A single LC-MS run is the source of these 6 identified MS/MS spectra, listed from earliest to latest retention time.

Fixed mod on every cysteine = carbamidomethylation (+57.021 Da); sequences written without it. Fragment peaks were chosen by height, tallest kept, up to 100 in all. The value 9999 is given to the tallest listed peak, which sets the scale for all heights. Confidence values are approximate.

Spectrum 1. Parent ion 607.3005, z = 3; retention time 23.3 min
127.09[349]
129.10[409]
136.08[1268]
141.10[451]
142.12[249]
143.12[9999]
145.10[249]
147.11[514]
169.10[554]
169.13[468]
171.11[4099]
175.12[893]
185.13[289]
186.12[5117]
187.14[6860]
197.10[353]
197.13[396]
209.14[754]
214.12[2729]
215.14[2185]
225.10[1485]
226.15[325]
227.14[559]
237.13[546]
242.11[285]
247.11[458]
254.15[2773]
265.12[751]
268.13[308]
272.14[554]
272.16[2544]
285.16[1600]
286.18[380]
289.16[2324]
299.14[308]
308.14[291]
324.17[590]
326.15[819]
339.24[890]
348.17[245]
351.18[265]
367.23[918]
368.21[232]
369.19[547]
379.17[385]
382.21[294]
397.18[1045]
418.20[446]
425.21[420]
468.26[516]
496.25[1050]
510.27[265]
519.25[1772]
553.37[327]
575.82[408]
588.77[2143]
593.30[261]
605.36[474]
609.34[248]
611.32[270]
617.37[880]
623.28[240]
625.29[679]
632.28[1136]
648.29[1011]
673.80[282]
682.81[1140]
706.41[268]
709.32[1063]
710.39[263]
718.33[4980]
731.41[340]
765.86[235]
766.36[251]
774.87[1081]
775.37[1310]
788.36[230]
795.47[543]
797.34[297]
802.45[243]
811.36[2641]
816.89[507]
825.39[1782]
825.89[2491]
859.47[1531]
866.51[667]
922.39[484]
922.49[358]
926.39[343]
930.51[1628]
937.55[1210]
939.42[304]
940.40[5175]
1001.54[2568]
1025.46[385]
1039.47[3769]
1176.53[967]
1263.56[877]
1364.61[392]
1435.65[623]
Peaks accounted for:
  175.12 y1+
  289.16 y2+
  418.20 y3+
  519.25 y4+
  648.29 y5+
  811.36 y6+
  940.40 y7+
  1039.47 y8+
  1176.53 y9+
  588.77 y9++
  1263.56 y10+
  632.28 y10++
  1364.61 y11+
  682.81 y11++
  1435.65 y12+
  718.33 y12++
  774.87 y13++
  825.39 y14++
  171.11 b2+
  272.16 b3+
  766.36 b14++
  272.14 y2-NH3+
  922.39 y7-H2O+
  623.28 y10-H2O++
  673.80 y11-H2O++
  709.32 y12-H2O++
  765.86 y13-H2O++
  254.15 b3-H2O+
  367.23 b4-H2O+
  382.21 b8-H2O++
  143.12 a2+
  185.13 internal IA
  187.14 internal IT-CO
  197.10 internal SH-CO
  197.13 internal IT-H2O
  209.14 internal HV-CO
  215.14 internal IT
  225.10 internal SH
  237.13 internal HV
  286.18 internal TIA
  308.14 internal TSH-H2O
  324.17 internal SHV
  326.15 internal TSH
  397.18 internal ATSH
  425.21 internal TSHV
  136.08 Y immonium
  775.37 y13++ isotope
  825.89 y14++ isotope
What it could be:
- GITIATSHVEYETENR [0.99]

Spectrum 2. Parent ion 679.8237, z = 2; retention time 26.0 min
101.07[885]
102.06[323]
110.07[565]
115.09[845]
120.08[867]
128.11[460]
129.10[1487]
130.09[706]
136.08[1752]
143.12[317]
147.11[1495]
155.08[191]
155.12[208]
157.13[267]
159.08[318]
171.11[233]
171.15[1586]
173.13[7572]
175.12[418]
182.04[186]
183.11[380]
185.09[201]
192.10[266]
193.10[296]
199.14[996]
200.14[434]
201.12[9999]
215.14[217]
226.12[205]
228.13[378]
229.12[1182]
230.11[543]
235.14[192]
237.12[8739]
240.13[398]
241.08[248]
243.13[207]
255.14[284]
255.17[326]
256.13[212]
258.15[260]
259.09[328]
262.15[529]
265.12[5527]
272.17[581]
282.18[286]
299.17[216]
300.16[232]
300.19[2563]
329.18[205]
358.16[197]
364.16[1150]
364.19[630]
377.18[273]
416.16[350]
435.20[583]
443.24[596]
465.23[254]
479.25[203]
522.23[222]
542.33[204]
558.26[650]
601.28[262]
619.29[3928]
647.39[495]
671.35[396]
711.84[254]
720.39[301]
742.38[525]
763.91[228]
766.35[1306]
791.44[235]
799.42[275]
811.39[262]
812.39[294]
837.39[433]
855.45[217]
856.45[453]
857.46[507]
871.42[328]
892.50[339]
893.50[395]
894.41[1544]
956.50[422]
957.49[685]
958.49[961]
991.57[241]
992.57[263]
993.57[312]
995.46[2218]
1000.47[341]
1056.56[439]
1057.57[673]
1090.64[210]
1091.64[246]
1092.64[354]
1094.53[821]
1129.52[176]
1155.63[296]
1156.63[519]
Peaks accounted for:
  147.11 y1+
  364.16 y3+
  435.20 y4+
  522.23 y5+
  619.29 y6+
  766.35 y7+
  837.39 y8+
  894.41 y9+
  995.46 y10+
  1094.53 y11+
  265.12 b2+
  364.19 b3+
  465.23 b4+
  129.10 y1-H2O+
  130.09 y1-NH3+
  601.28 y6-H2O+
  237.12 a2+
  230.11 internal TGA
  240.13 internal VTG-H2O
  256.13 internal PSA
  258.15 internal VTG
  329.18 internal VTGA
  377.18 internal TGAF
  416.16 internal PSAC
  120.08 F immonium
  136.08 Y immonium
What it could be:
- TYVTGAFPSACGK [0.99]

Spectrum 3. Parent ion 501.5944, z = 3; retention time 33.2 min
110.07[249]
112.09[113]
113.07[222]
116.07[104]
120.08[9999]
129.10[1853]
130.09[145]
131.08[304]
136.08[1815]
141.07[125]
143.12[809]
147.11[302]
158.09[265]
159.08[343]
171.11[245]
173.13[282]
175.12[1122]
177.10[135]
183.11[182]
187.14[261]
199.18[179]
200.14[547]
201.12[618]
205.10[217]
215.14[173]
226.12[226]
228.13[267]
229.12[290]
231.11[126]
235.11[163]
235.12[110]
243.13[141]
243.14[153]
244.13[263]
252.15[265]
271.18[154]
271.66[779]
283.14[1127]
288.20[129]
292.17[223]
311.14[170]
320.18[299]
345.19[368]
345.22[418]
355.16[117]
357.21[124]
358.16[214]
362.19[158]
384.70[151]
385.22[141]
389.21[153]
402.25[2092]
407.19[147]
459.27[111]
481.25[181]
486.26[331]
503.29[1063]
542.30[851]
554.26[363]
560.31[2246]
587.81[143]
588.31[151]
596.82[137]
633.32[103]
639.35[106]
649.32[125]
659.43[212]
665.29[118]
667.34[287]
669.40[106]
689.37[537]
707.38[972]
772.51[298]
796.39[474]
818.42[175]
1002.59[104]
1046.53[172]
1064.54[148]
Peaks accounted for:
  175.12 y1+
  288.20 y2+
  345.22 y3+
  402.25 y4+
  503.29 y5+
  252.15 y5++
  560.31 y6+
  707.38 y7+
  1064.54 y10+
  596.82 y11++
  311.14 b2+
  554.26 b4+
  667.34 b5+
  796.39 b6+
  158.09 y1-NH3+
  271.18 y2-NH3+
  385.22 y4-NH3+
  243.14 y5-H2O++
  542.30 y6-H2O+
  271.66 y6-H2O++
  689.37 y7-H2O+
  345.19 y7-H2O++
  818.42 y8-H2O+
  1046.53 y10-H2O+
  587.81 y11-H2O++
  283.14 a2+
  639.35 a5+
  131.08 internal GT-CO
  141.07 internal GT-H2O
  143.12 internal GL-CO
  159.08 internal GT
  171.11 internal GL
  177.10 internal FG-CO
  201.12 internal DL-CO
  205.10 internal FG
  215.14 internal LE-CO
  228.13 internal GGL
  229.12 internal DL
  243.13 internal LE
  244.13 internal KD
  292.17 internal YK
  357.21 internal KDL
  358.16 internal DLE
  407.19 internal YKD
  486.26 internal KDLE
  112.09 R-NH3 immonium
  120.08 F immonium
  136.08 Y immonium
  588.31 y11-H2O++ isotope
What it could be:
- FYKDLEFGTGGLR [0.99]

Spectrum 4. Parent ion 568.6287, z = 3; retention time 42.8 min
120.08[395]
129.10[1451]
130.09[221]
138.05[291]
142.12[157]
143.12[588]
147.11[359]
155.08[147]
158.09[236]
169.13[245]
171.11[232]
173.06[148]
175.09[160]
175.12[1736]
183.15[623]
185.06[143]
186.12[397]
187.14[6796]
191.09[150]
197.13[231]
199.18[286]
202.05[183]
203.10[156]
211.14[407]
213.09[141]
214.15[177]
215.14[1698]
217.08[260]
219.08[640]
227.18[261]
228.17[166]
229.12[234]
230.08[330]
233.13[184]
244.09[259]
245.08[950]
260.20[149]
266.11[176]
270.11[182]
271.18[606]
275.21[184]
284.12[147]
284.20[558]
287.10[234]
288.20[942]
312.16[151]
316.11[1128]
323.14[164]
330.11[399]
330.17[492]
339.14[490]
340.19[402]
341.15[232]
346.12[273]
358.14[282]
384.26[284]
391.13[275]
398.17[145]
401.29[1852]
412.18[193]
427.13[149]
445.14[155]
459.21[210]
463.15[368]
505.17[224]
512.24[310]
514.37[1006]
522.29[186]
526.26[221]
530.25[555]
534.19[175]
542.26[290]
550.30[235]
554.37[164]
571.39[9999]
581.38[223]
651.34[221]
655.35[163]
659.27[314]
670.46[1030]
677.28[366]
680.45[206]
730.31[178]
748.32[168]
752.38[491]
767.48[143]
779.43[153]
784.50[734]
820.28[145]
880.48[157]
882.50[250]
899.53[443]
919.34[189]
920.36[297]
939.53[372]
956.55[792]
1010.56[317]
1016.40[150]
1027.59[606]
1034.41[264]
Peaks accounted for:
  175.12 y1+
  288.20 y2+
  401.29 y3+
  514.37 y4+
  571.39 y5+
  670.46 y6+
  784.50 y7+
  899.53 y8+
  956.55 y9+
  1027.59 y10+
  215.14 b2+
  330.17 b3+
  459.21 b4+
  530.25 b5+
  677.28 b6+
  748.32 b7+
  920.36 b9+
  1034.41 b10+
  158.09 y1-NH3+
  271.18 y2-NH3+
  384.26 y3-NH3+
  554.37 y5-NH3+
  767.48 y7-NH3+
  882.50 y8-NH3+
  939.53 y9-NH3+
  1010.56 y10-NH3+
  197.13 b2-H2O+
  312.16 b3-H2O+
  512.24 b5-H2O+
  659.27 b6-H2O+
  730.31 b7-H2O+
  1016.40 b10-H2O+
  187.14 a2+
  143.12 internal GL-CO
  171.11 internal GL
  173.06 internal GD
  191.09 internal AM(+15.99)-CO
  199.18 internal LL-CO
  217.08 internal DE-CO
  219.08 internal AM(+15.99)
  227.18 internal LL
  229.12 internal LD
  230.08 internal DN
  244.09 internal AGD
  245.08 internal DE
  284.20 internal GLL
  287.10 internal GDN
  316.11 internal DEA
  358.14 internal AGDN
  391.13 internal M(+15.99)AGD
  463.15 internal DEAM(+15.99)
What it could be:
- TLDEAM(+15.99)AGDNVGLLLR [0.99]

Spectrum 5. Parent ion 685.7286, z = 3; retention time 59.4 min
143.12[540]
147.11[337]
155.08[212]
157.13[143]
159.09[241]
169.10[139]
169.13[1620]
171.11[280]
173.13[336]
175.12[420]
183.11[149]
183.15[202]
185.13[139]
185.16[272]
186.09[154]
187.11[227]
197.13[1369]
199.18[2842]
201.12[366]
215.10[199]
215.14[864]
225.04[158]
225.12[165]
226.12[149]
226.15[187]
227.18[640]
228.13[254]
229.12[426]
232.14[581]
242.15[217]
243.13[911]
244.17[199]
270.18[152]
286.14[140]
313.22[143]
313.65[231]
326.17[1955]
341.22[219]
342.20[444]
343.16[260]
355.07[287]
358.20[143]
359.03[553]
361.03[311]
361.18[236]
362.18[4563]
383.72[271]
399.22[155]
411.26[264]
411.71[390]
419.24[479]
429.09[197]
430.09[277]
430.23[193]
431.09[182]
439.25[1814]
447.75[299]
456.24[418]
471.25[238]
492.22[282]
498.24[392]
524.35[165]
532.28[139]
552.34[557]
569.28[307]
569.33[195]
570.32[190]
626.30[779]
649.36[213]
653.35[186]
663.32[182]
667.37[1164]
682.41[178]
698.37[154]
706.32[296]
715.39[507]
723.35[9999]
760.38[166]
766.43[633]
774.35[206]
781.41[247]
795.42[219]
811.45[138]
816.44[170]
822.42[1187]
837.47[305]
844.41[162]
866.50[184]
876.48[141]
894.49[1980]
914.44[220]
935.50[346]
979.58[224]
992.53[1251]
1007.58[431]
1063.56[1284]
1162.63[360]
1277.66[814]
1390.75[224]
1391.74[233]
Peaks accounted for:
  175.12 y1+
  232.14 y2+
  361.18 y3+
  498.24 y4+
  569.28 y5+
  626.30 y6+
  313.65 y6++
  723.35 y7+
  362.18 y7++
  822.42 y8+
  411.71 y8++
  935.50 y9+
  992.53 y10+
  1063.56 y11+
  1162.63 y12+
  1277.66 y13+
  1390.75 y14+
  227.18 b2+
  552.34 b5+
  706.32 y7-NH3+
  199.18 a2+
  524.35 a5+
  143.12 internal VA-CO
  155.08 internal PG
  169.13 internal PV-CO
  171.11 internal VA
  187.11 internal DV-CO
  197.13 internal PV
  201.12 internal VE-CO
  215.10 internal DV
  215.14 internal EL-CO
  225.12 internal EL-H2O
  226.12 internal PGA
  228.13 internal VAG
  229.12 internal VE
  242.15 internal AGL
  243.13 internal EL
  270.18 internal GLV
  286.14 internal DVA
  326.17 internal PVE
  341.22 internal VAGL
  342.20 internal VEL
  343.16 internal DVAG
  399.22 internal IDVA
  439.25 internal IPVE
  471.25 internal ELID
  492.22 internal PGAHE
  667.37 internal PVELID
  1391.74 y14+ isotope
What it could be:
- LIPVELIDVAGLVPGAHEGR [0.99]

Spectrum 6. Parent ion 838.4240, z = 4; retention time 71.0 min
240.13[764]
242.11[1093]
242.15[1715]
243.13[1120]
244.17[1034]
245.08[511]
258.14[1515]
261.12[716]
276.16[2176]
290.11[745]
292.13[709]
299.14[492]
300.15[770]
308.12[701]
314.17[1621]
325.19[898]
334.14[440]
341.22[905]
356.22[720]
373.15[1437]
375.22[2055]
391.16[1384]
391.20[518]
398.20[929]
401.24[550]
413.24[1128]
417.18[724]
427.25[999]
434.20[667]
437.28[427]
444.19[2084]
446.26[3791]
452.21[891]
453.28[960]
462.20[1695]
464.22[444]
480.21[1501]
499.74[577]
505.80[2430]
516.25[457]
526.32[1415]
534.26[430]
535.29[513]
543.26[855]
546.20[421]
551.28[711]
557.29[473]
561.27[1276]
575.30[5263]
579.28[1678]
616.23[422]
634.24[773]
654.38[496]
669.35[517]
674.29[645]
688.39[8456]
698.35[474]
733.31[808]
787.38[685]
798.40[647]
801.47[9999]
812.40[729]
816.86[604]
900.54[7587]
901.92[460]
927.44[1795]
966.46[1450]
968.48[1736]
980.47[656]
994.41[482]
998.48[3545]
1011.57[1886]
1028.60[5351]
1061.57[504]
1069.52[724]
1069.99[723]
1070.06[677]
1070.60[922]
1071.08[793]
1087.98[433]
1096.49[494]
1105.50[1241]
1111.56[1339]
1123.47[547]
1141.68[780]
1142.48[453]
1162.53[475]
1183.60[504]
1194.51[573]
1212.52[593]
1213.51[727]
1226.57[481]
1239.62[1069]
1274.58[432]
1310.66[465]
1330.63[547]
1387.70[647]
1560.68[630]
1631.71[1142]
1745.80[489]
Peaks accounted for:
  276.16 y2+
  375.22 y3+
  446.26 y4+
  575.30 y5+
  688.39 y6+
  801.47 y7+
  401.24 y7++
  900.54 y8+
  1028.60 y9+
  1141.68 y10+
  308.12 b3+
  480.21 b5+
  579.28 b6+
  994.41 b11+
  1212.52 b13+
  1105.50 b22++
  258.14 y2-H2O+
  557.29 y5-H2O+
  1011.57 y9-NH3+
  505.80 y9-H2O++
  1061.57 y19-NH3++
  290.11 b3-H2O+
  391.16 b4-H2O+
  462.20 b5-H2O+
  561.27 b6-H2O+
  733.31 b8-H2O+
  1123.47 b12-H2O+
  1194.51 b13-H2O+
  1096.49 b22-H2O++
  452.21 a5+
  551.28 a6+
  242.15 internal IQ
  243.13 internal LE
  245.08 internal DE
  300.15 internal EAV
  314.17 internal EAI
  325.19 internal PNL
  341.22 internal IQV
  356.22 internal ILE
  413.24 internal LEAV
  427.25 internal ILEA
  453.28 internal PNLK
  669.35 internal PNLKTD
  1213.51 b13+ isotope
What it could be:
- GYSTAVGDEGGFAPNLKTDEEAIQVILEAVEK [0.90]

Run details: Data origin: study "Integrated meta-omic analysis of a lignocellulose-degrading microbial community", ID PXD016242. A cellulose-degrading, methane-producing microbial consortium (SEM1b) enriched from a biogas reactor was grown on spruce cellulose and sampled over its life cycle at eight time points in triplicate flasks. Metaproteomics, with metatranscriptomics and metabolomics, was used to estimate absolute protein and RNA levels and protein-to-RNA ratios per population over time. Sample conditions: organism: SEM1b microbial consortium (Ruminiclostridium thermocellum, Coprothermobacter proteolyticus, Methanothermobacter thermautotrophicus and others); material: cells from culture; medium: spruce cellulose medium; time: 23 h. Digestion of the proteins employed trypsin. Acquisition: HCD on Q Exactive.